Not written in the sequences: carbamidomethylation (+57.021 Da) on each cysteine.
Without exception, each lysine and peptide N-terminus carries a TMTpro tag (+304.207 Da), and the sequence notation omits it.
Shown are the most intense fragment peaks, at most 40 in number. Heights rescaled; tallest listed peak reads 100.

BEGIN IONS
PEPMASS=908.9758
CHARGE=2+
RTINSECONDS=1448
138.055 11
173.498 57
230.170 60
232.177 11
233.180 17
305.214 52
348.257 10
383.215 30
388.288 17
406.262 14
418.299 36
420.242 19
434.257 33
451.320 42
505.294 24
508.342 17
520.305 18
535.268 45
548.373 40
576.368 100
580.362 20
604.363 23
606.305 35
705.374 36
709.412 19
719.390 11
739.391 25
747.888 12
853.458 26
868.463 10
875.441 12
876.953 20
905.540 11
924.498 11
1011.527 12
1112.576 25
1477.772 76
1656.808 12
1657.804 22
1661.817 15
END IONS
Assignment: DDAVTSAGSEEK (prob. 0.99)
PTMs: only the fixed ones
Elemental formula: C63[13C]14H127N15[15N]4O30
Calculated monoisotopic mass: 1815.9347 Da
Error: +1.3 ppm
Backbone bonds with an ion: 10 of 11
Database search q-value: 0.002
Source protein: Biorientation of chromosomes in cell division 1-like 1 (Bod1l1, M0RC54)
Protein positions: 1636-1647
Taxon: Rattus norvegicus
Order not fixed by the main ion series: G8-S9
Fragment annotation: 305.214 -> tag ion, 420.242 -> b1, 451.320 -> y1, 535.268 -> b2, 580.362 -> y2, 606.305 -> b3, 705.374 -> b4, 709.412 -> y3, 853.458 -> y5, 875.441 -> b6-H2O, 924.498 -> y6, 1011.527 -> y7, 1112.576 -> y8

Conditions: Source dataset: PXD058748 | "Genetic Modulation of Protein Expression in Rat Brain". Taxonomy: Rattus norvegicus. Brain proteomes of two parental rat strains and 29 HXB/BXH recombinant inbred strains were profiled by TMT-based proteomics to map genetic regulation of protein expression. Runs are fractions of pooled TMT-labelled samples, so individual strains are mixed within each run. Sample details: material: whole brain. enzyme=trypsin. The spectra come from Orbitrap Fusion, and fragmentation was by HCD.